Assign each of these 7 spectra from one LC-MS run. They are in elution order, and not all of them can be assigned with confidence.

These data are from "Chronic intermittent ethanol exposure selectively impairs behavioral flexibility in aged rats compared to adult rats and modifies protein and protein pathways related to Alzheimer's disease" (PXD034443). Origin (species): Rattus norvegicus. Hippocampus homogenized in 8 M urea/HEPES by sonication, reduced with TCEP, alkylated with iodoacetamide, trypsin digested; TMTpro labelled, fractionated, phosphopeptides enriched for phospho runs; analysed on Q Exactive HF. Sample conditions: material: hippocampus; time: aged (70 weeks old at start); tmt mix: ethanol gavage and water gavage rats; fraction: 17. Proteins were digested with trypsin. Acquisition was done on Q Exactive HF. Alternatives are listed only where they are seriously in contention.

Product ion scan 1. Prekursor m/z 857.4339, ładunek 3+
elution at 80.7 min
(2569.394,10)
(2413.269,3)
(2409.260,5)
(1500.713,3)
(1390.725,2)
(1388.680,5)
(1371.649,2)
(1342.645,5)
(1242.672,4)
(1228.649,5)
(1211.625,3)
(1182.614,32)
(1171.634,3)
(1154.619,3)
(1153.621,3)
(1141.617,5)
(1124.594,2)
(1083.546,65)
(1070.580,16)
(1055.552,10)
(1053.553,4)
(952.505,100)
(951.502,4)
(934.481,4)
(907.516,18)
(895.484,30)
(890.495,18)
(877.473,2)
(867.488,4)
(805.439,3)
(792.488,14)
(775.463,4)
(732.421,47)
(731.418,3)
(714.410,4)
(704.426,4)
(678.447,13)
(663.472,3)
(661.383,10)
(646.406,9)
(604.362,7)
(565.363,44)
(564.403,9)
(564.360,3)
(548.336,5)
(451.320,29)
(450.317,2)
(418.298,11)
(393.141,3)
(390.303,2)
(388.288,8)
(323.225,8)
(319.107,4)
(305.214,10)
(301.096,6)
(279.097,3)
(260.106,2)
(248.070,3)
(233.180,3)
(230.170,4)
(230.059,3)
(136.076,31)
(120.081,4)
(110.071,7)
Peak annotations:
- y1 +K(tmtpro), 451.320
- y2 +N, 565.363
- y3 +L, 678.447
- y4 +N, 792.488
- y5 +D, 907.516
- y6 +Y, 1070.580
- y7 +A, 1141.617
- y8 +S, 1228.649
- y9 +C(cam), 1388.680
- b1 +(tmtpro)-I, 418.298
- b3 +GE, 604.362
- b4 +G, 661.383
- b5 +A, 732.421
- b6 +Y, 895.484
- b7 +G, 952.505
- b8 +M, 1083.546
- b9 +V, 1182.614
- b10 +C(cam), 1342.645
- b12 +SA, 1500.713
- y2-17, 548.336
- y4-17, 775.463
- y5-17, 890.495
- y6-17, 1053.553
- y7-17, 1124.594
- y8-17, 1211.625
- y9-17, 1371.649
- b5-18, 714.410
- b6-18, 877.473
- a1, 390.303
- a5, 704.426
- a6, 867.488
- a8, 1055.552
- a9, 1154.619
- internal C(cam)S-18, 230.059
- internal C(cam)S, 248.070
- internal VC(cam), 260.106
- internal YD, 279.097
- internal C(cam)SA-18, 301.096
- internal C(cam)SA, 319.107
- internal YDN, 393.141
- imm Y, 136.076
- cleaved tag, 305.214
Best match: (tmtpro)-IGEGAYGMVC(cam)SAYDNLNK(tmtpro) (99%)
Mods: a TMTpro tag on the N-terminus, carbamidomethylation on C10 and a TMTpro tag on K18
Calculated mass: 2569.2802 Da
Source protein: Mitogen-activated protein kinase 1 (Mapk1, P63086)
Peptide ends: one end was not made by the enzyme

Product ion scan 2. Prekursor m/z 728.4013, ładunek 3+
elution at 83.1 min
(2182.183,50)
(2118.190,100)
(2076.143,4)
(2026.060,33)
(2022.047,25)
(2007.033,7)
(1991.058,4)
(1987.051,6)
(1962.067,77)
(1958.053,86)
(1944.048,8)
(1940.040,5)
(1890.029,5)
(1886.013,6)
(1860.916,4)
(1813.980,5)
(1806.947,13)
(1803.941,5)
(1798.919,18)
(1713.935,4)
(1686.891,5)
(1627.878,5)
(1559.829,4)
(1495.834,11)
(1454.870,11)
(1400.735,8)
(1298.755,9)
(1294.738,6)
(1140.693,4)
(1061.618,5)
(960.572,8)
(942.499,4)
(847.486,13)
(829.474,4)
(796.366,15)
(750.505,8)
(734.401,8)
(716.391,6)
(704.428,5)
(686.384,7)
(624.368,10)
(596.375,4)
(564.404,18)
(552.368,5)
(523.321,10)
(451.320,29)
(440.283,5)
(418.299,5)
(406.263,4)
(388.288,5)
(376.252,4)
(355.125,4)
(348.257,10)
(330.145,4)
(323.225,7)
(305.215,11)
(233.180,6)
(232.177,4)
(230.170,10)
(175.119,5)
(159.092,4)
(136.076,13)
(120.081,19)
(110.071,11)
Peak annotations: none made
Best match: unknown

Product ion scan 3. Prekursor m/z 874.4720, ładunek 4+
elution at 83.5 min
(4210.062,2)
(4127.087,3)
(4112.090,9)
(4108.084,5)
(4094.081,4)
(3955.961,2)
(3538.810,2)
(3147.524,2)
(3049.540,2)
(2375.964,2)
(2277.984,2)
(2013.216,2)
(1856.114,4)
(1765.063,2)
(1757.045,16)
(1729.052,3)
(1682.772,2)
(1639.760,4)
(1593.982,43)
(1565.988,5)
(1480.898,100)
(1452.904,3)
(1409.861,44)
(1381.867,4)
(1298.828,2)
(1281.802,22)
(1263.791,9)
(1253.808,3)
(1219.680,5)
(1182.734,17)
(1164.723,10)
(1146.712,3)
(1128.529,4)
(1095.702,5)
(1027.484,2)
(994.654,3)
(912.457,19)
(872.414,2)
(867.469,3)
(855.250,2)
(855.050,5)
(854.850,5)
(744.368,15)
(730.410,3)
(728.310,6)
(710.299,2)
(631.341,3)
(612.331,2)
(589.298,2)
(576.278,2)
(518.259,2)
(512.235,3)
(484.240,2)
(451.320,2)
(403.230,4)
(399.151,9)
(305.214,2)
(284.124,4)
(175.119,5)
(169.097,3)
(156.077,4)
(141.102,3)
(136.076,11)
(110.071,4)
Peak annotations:
- y1 +H, 156.077
- y5, 576.278
- y7 +PA, 744.368
- y9 +PA, 912.457
- y10 +D, 1027.484
- y11 +T, 1128.529
- y16, 1639.760
- b4, 994.654
- b5 +T, 1095.702
- b6 +S, 1182.734
- b7 +V, 1281.802
- b8 +Q, 1409.861
- b9 +A, 1480.898
- b10 +I, 1593.982
- b11 +Y, 1757.045
- b12 +V, 1856.114
- b6-18, 1164.723
- b7-18, 1263.791
- a7, 1253.808
- a8, 1381.867
- a9, 1452.904
- a10, 1565.988
- a11, 1729.052
- internal PA-28, 141.102
- internal PA, 169.097
- internal PAD, 284.124
- internal PADD, 399.151
- internal PADDL, 512.235
- internal PATTF, 518.259
- internal PATTFA, 589.298
- imm H, 110.071
- imm Y, 136.076
- cleaved tag, 305.214
Best match: (tmtpro)-K(tmtpro)GSITSVQAIYVPADDLTDPAPATTFAH (99%)
Mods: a TMTpro tag on the N-terminus and a TMTpro tag on K1
Calculated mass: 3493.8590 Da
Peptide ends: one end was not made by the enzyme

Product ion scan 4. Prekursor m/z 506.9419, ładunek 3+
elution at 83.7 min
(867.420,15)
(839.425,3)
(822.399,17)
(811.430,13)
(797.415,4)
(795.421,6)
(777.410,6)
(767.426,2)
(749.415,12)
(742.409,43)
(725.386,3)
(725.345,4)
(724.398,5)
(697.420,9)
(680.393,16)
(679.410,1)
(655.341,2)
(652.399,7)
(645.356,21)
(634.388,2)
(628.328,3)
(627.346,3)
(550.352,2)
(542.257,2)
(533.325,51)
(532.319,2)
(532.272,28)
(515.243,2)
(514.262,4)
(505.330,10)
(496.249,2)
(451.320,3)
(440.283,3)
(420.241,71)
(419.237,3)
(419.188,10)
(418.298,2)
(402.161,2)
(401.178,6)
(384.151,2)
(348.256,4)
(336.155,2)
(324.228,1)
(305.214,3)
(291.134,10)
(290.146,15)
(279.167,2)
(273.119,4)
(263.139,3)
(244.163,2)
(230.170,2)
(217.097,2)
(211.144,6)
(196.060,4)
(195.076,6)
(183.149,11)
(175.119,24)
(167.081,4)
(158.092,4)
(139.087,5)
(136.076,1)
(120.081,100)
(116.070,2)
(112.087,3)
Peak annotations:
- y1 +R, 175.119
- y2 +D, 290.146
- y3 +E, 419.188
- y4 +I, 532.272
- y5 +I, 645.356
- y6 +P, 742.409
- y7 +D(-h2o), 839.425
- b1 +(tmtpro)-D, 420.241
- b2 +L, 533.325
- b3 +F, 680.393
- b4 +D(-h2o), 777.410
- y1-17, 158.092
- y2-17, 273.119
- y3-18, 401.178
- y3-17, 402.161
- y4-18, 514.262
- y4-17, 515.243
- y5-18, 627.346
- y5-17, 628.328
- y6-18, 724.398
- y6-17, 725.386
- y7-17, 822.399
- a2, 505.330
- a3, 652.399
- a4, 749.415
- internal D(-h2o)P-28, 167.081
- internal PI-28, 183.149
- internal D(-h2o)P, 195.076
- internal PI, 211.144
- internal PII, 324.228
- imm R-17, 112.087
- imm F, 120.081
- cleaved tag, 305.214
Best match: (tmtpro)-DLFD(-h2o)PIIEDR (90%)
Mods: a TMTpro tag on the N-terminus and dehydration on D4
Calculated mass: 1517.8050 Da
Source protein: Creatine kinase B-type (Ckb, P07335)

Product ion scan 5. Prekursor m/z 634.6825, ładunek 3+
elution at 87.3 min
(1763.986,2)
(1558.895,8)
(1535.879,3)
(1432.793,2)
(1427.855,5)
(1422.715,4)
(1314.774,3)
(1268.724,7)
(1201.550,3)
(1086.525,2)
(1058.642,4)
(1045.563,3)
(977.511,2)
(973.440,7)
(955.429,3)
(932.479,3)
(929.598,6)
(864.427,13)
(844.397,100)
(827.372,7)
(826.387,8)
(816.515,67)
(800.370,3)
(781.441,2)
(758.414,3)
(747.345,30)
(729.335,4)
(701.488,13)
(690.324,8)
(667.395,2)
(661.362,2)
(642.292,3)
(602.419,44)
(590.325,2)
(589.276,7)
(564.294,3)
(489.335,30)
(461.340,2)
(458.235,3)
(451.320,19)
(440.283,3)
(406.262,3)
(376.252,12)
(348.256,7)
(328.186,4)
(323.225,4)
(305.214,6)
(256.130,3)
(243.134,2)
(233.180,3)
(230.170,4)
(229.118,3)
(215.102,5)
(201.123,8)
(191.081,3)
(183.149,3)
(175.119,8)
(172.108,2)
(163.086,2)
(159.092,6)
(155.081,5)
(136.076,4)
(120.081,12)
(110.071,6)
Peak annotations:
- y1 +R, 175.119
- y3^2 +S(-h2o)V, 172.108
- y4 +D, 458.235
- y5 +M, 589.276
- y6 +T, 690.324
- y7 +G, 747.345
- y8 +P, 844.397
- y9 +E, 973.440
- y10 +L, 1086.525
- y11 +D, 1201.550
- b1 +(tmtpro)-A, 376.252
- b2 +I, 489.335
- b3 +L, 602.419
- b4 +V, 701.488
- b5 +D, 816.515
- b6 +L, 929.598
- b7 +E, 1058.642
- y7-18, 729.335
- y8-18, 826.387
- y8-17, 827.372
- y9-18, 955.429
- a1, 348.256
- a2, 461.340
- internal PG, 155.081
- internal DL-28, 201.123
- internal VD, 215.102
- internal DL, 229.118
- internal LE, 243.134
- internal PGT, 256.130
- internal LVD, 328.186
- cleaved tag, 305.214
Best match: (tmtpro)-AILVDLEPGTMDS(-h2o)VR (60%) or (tmtpro)-AILVDLEPGTMD(-h2o)SVR (30%)

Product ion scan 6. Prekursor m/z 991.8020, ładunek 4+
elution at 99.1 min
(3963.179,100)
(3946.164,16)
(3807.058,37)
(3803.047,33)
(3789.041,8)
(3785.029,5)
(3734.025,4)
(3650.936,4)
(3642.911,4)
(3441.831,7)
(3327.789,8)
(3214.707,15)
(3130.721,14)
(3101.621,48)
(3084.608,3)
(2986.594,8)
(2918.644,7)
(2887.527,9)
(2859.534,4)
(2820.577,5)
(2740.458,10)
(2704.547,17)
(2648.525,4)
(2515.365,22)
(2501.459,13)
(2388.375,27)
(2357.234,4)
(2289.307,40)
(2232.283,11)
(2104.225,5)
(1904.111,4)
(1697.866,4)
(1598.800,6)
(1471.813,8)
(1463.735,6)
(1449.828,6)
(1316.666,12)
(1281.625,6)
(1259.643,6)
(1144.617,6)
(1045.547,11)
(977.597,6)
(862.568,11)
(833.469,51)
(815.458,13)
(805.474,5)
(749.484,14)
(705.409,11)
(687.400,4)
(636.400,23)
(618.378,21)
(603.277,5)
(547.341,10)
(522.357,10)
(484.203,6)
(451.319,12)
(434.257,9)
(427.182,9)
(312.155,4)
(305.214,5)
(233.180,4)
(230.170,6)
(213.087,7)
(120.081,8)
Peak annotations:
- y1 +K(tmtpro), 451.319
- y2 +A, 522.357
- y3 +N, 636.400
- y4 +I, 749.484
- y5 +I, 862.568
- y6 +D, 977.597
- y10, 1471.813
- y11 +K(tmtpro), 1904.111
- y13 +SL, 2104.225
- y15 +GA, 2232.283
- y16 +G, 2289.307
- y17 +V, 2388.375
- y18 +L, 2501.459
- y19 +F, 2648.525
- y21 +DG, 2820.577
- b1 +(tmtpro)-E, 434.257
- b2 +L, 547.341
- b3 +A, 618.378
- b4 +S, 705.409
- b5 +Q, 833.469
- b7 +PD, 1045.547
- b8 +V, 1144.617
- b9 +D, 1259.643
- b10 +G, 1316.666
- b11 +F, 1463.735
- b4-18, 687.400
- b5-18, 815.458
- b24-18, 3084.608
- a5, 805.474
- internal PD, 213.087
- internal PDV, 312.155
- internal PDVD, 427.182
- internal PDVDG, 484.203
- imm F, 120.081
- cleaved tag, 305.214
Best match: (tmtpro)-ELASQPDVDGFLVGGASLK(tmtpro)PEFVDIINAK(tmtpro) and a sodium ion in place of a proton (+21.982 Da), position not fixed by the fragments (90%)

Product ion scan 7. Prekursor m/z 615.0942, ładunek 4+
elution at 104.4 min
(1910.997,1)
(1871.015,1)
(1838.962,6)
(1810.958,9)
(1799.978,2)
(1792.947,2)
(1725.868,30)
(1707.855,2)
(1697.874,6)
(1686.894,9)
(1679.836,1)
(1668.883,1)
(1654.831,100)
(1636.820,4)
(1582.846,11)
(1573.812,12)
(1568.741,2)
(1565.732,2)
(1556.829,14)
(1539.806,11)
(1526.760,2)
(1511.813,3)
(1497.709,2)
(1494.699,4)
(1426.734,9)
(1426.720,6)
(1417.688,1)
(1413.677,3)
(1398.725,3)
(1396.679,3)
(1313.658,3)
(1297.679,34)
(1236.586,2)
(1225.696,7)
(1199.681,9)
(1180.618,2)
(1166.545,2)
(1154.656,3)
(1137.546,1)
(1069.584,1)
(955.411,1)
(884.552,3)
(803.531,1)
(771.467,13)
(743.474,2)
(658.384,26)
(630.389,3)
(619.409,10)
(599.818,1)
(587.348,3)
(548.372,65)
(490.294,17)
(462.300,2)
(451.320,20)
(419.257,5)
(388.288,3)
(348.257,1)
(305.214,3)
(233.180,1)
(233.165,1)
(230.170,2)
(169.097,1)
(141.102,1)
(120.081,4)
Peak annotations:
- y1 +K(tmtpro), 451.320
- y2 +P, 548.372
- y3 +A, 619.409
- y5 +AI, 803.531
- y9, 1313.658
- y10 +I, 1426.734
- y11 +F, 1573.812
- y12 +I, 1686.894
- y13 +I, 1799.978
- y14 +A, 1871.015
- b1 +(tmtpro)-N, 419.257
- b2 +A, 490.294
- b3 +P, 587.348
- b4 +A, 658.384
- b5 +I, 771.467
- b6 +I, 884.552
- b9 +FID(ca), 1297.679
- b10 +E, 1426.720
- b11 +L, 1539.806
- b12 +D, 1654.831
- b13 +A, 1725.868
- b14 +I, 1838.962
- y12-18, 1668.883
- b12-18, 1636.820
- b13-18, 1707.855
- a2, 462.300
- a4, 630.389
- a5, 743.474
- a10, 1398.725
- a11, 1511.813
- a13, 1697.874
- a14, 1810.958
- internal AP-28, 141.102
- internal AP, 169.097
- imm F, 120.081
- cleaved tag, 305.214
Best match: (tmtpro)-NAPAIIFIDELDAIAPK(tmtpro), carrying a calcium ion in place of two protons (+37.947 Da) at an undetermined site (90%)
Source protein: Transitional endoplasmic reticulum ATPase (Vcp, P46462)